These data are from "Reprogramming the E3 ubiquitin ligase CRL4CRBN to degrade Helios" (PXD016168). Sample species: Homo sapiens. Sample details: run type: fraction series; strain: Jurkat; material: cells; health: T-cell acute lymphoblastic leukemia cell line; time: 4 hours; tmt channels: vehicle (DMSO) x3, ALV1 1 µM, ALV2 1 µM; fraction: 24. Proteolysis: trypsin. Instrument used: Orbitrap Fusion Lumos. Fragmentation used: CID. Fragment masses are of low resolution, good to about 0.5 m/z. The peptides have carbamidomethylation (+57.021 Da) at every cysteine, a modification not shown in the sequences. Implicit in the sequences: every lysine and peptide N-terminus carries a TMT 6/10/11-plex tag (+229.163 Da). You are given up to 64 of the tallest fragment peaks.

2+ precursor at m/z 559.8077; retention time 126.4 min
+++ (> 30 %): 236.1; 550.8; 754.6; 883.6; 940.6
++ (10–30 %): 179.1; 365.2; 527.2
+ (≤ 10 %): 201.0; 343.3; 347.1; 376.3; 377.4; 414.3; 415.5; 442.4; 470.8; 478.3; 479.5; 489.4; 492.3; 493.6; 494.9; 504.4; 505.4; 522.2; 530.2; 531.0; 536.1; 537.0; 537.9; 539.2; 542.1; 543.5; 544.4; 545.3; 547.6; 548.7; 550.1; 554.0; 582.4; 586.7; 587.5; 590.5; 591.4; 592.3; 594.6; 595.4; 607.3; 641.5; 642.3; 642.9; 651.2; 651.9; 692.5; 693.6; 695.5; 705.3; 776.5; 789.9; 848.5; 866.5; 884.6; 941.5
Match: IALNLEGC [secure]
Error: +0.4 ppm | Share of listed intensity explained: 63% | Bond coverage: 7 of 7 | Source protein: Opioid growth factor receptor (OGFR, Q9NZT2) | Residues: 410-417 | Species: Homo sapiens | Neutral mass: 1117.601 Da
Ions assigned: y1 179.1, y2 236.1, y3 365.2, y4 478.3, y5 592.3, y6 705.3, y7 776.5, b1 343.3, b2 414.3, b4 641.5, b5 754.6, b6 883.6, b7 940.6, y3-H2O 347.1, b6-NH3 866.5, precursor-H2O^2 550.8, b4 M+1 642.3, b6 M+1 884.6, b7 M+1 941.5